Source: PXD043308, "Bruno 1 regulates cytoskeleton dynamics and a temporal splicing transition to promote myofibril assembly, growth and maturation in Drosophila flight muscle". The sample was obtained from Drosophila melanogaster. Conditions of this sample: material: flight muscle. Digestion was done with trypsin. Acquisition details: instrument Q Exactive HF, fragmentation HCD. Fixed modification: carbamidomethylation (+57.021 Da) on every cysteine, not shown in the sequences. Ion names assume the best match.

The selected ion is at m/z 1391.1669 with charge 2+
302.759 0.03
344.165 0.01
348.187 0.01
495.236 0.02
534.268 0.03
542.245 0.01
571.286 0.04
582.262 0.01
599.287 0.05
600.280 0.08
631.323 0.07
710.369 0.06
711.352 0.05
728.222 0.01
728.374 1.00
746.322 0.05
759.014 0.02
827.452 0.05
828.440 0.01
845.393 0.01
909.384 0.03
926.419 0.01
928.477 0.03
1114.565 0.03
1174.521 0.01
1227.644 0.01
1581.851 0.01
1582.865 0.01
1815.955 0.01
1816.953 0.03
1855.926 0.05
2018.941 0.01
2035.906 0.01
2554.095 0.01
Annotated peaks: 728.37 y6 | 631.32 y5 | 710.37 y6-H2O | 599.29 b6-NH3 | 827.45 y7 | 1855.93 y16 | 711.35 y6-NH3 | 746.32 b7-NH3 | 1114.57 y9 | 909.38 b8-NH3 | 928.48 y8 | 534.27 y4 | 495.24 internal PPWN | 344.17 internal PVM[Oxidation] | 348.19 y3 | 542.25 internal PDEVT | 1227.64 y10 | 926.42 b8
Top hit: QFSGPVM[Oxidation]YPDEVTSLWTVPPWNSK 90%
Modifications: oxidation on M7; Calculated monoisotopic mass: 2780.3156 Da; Error: +1.3 ppm; Explained intensity: 82%; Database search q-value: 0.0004; Source protein: Complex I-49kD (ND-49, Q9V4E0); Position in protein: 51-74; Order not shown by the fragments: Q1-Y8, P9-S14, N22-K24